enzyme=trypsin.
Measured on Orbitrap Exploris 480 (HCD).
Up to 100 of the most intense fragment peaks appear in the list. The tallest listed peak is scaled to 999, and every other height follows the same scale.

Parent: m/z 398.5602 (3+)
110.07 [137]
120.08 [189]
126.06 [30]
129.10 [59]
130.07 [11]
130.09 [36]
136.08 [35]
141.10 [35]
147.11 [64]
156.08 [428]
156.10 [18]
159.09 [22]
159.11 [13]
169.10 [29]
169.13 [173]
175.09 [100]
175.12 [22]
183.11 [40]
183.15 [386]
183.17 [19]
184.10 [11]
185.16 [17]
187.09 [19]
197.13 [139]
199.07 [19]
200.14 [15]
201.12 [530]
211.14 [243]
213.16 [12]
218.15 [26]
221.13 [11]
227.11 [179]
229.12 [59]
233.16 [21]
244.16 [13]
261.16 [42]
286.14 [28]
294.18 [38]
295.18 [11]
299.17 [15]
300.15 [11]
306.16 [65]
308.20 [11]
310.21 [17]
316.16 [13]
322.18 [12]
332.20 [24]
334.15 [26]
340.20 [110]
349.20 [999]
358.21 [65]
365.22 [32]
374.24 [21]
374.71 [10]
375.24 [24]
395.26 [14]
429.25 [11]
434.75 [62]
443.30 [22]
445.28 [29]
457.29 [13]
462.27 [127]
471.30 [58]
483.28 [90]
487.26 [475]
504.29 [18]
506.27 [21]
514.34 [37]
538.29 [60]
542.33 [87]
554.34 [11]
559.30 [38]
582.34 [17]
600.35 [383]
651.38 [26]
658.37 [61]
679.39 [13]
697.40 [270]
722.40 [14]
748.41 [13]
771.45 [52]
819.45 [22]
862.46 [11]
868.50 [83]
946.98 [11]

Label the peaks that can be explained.
y1+ at 147.11; y2+ at 218.15; y3+ at 365.22; y3++ at 183.11; y5+ at 559.30; y6+ at 658.37; y7+ at 771.45; y8+ at 868.50; y8++ at 434.75; y9++ at 483.28; b2+ at 229.12; y1-H2O+ at 129.10; y1-NH3+ at 130.09; y2-H2O+ at 200.14; a2+ at 201.12; int. LPP at 308.20; int. PLVGH at 504.29; imm H at 110.07; imm F at 120.08

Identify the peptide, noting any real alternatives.
DLPPLVGHFAK, 99%
Likely co-fragmented peptide: VPLFLAH/2 at m/z 398.74, with y1+ at 156.08; b2+ at 197.13; y2+ at 227.11; b3+ at 310.21; y3+ at 340.20; y4+ at 487.26; y5+ at 600.35; y6+ at 697.40